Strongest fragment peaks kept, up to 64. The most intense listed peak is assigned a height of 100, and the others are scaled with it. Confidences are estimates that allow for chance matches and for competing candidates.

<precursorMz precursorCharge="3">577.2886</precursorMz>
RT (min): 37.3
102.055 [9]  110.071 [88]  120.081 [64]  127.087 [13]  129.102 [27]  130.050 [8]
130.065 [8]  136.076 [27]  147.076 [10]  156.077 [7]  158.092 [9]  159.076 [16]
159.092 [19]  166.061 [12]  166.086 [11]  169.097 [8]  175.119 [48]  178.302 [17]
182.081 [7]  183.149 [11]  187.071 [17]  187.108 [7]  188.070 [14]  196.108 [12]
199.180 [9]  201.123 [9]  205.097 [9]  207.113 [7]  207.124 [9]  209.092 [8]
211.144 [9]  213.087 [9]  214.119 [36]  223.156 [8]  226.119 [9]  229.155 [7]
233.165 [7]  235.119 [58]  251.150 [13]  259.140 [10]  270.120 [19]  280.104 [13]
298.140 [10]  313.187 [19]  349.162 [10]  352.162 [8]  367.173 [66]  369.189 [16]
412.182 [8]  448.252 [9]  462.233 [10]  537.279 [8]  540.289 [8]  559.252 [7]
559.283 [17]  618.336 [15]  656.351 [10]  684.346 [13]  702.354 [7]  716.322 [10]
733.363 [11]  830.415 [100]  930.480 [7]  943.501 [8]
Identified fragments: imm. F at 120.08; y1-NH3 at 130.05; y1 at 147.08; a2 at 159.08; b2 at 187.07; int. PDR at 369.19; y4 at 462.23; int. PDRPA at 537.28; y5 at 618.34; int. PDRPAF at 684.35; b7 at 716.32; y6 at 733.36; y7 at 830.42; y8 at 943.50
Sequence: DATQSNVAIPDRPAFQ
Assignment confidence: high, 99%
Elemental formula: C74H116N22O26
Bond coverage: 8 of 15
Peptide ends: one end was not made by the enzyme
Stretches of unproven order: D1-A2, T3-V7, P13-F15

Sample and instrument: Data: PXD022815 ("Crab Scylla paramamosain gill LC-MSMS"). Source organism: Scylla paramamosain. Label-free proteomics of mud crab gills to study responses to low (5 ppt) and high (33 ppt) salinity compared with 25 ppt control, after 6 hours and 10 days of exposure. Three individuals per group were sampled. The proteins had been digested by trypsin. Measured on Orbitrap Fusion Lumos (HCD).